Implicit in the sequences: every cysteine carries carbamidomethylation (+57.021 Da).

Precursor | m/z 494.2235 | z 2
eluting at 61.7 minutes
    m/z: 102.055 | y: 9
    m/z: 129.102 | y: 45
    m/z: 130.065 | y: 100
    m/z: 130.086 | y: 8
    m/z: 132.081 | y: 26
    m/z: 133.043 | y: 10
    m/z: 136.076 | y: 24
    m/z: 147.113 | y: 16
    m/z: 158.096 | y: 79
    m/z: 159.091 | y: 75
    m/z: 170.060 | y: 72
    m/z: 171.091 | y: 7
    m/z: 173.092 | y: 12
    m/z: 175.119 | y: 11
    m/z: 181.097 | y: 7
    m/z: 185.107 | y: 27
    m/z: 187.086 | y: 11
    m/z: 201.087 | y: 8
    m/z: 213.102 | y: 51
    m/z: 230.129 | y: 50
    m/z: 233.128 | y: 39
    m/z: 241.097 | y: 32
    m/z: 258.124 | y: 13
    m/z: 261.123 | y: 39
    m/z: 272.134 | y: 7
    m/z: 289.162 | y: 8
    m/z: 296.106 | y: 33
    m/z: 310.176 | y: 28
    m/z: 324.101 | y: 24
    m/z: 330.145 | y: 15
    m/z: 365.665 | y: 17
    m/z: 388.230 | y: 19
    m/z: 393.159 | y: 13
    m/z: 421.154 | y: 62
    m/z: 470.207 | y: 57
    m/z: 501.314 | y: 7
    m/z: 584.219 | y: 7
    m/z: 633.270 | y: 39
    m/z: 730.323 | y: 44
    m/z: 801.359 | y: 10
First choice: WAPYCYK
Match confidence: very high, 99%
Mods: only the fixed ones | Matched intensity: 44% | Backbone bonds with an ion: 6 of 6 | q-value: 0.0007 | Neutral mass: 986.432 Da | Order not fixed by the main ion series: none
Explained peaks: 147.11: y1+ | 310.18: y2+ | 470.21: y3+ | 633.27: y4+ | 730.32: y5+ | 365.67: y5++ | 801.36: y6+ | 258.12: b2+ | 129.10: y1-H2O+ | 130.09: y1-NH3+ | 230.13: a2+ | 421.15: internal PYC | 584.22: internal PYCY | 133.04: immonium C(cam) | 136.08: immonium Y | 159.09: immonium W

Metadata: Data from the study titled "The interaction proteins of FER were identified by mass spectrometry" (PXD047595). Material from Arabidopsis thaliana was analysed. Immunoprecipitation-mass spectrometry was used to identify proteins interacting with the receptor-like kinase FERONIA in Arabidopsis, using FER-GFP transgenic plants. A control pull-down was compared with FER-GFP pull-downs at 0 h and 6 h. Experimental condition: genotype: FER-GFP transgenic; treatment: FER-GFP pull-down. The peptides result from digestion with trypsin. Recorded with HCD fragmentation (instrument: Q Exactive Plus).